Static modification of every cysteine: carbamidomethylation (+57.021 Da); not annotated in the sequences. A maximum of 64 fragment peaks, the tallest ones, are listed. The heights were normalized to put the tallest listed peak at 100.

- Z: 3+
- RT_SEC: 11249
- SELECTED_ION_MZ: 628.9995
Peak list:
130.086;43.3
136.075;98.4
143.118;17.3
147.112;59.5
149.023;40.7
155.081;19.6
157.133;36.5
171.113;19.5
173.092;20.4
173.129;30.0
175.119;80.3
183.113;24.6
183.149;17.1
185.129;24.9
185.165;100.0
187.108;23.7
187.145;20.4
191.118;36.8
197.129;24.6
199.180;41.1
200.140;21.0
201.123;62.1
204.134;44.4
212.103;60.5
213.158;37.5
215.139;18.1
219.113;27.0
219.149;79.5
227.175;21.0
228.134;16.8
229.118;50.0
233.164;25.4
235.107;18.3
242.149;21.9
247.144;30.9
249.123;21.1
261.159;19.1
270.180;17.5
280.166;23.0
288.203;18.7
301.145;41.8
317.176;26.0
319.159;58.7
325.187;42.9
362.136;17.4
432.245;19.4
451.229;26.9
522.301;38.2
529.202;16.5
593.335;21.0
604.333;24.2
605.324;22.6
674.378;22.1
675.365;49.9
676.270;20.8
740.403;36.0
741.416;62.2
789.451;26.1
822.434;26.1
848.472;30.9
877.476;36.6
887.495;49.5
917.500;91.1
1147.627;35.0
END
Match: FVESYLPNLFATALN[Deamidated]GK 99%
Calculated monoisotopic mass: 1883.9669 Da
Precursor mass error: +5.2 ppm
Explained intensity: 31%
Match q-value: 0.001
Source protein: Large ribosomal subunit protein P1 (G4VJS1)
Residues: 38-54
Taxon: Schistosoma mansoni
Order not shown by the fragments: F1-V2, E3-L9, T12-A13
Fragment assignments: 130.086 [y1-NH3], 136.075 [imm Y], 147.112 [y1], 187.108 [y2-NH3], 204.134 [y2], 219.149 [a2], 247.144 [b2], 319.159 [y3], 325.187 [internal LPN], 432.245 [y4], 604.333 [y6], 675.365 [y7], 822.434 [y8], 917.500 [y9-H2O]

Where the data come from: The sample was sourced from Schistosoma mansoni. Experimental condition: material: male posterior third (back end); time: adult, 45 days after mouse infection; sex: male. The digest was prepared with trypsin.